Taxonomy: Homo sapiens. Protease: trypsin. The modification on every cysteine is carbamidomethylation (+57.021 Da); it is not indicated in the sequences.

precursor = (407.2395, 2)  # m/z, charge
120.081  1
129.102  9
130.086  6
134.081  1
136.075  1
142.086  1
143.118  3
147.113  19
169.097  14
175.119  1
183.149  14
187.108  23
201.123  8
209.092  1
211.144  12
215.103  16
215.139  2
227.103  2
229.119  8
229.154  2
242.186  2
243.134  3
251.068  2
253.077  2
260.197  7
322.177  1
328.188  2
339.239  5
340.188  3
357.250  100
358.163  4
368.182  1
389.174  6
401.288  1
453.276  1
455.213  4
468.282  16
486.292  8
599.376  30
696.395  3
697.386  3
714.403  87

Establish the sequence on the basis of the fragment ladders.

Precursor m/z 407.2395 at 2+ works out to 812.464 Da neutral mass.

Series: y; read from: C-terminus; start: water plus a proton (19.018):
y1 147.113: +128.095 = K
y2 260.197: +113.084 = L/I
y3 357.250: +97.053 = P
y4 486.292: +129.042 = E
y5 599.376: +113.084 = L/I
y6 714.403: +115.027 = D
What remains between the final y ion and the whole peptide (MH+)? 99.07 = V

Here is the b series, read from the N-terminus and starting from a proton (1.007):
b2 215.103: +214.096 = a gap that fits D + V (order open)
b3 328.188: +113.085 = L/I

Spectrum assigned to VDLEPLK (calc. 812.464 Da). The steps do not tell L from I, so the letters chosen there are not shown by the ladders.

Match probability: 0.99
Labelled peaks: y1 147.113, y2 260.197, y3 357.250, y4 486.292, y5 599.376, y6 714.403, b2 215.103, b3 328.188, y1-H2O 129.102, y1-NH3 130.086, y2-H2O 242.186, y3-H2O 339.239, y4-H2O 468.282, y6-H2O 696.395, a2 187.108, internal PL-CO 183.149, internal DL-CO 201.123, internal EP-H2O 209.092, internal PL 211.144, internal LE-CO 215.139, internal EP 227.103, internal DL 229.119, internal LE 243.134, internal LEP-H2O 322.177, internal LEP 340.188, internal DLE 358.163, internal DLEP 455.213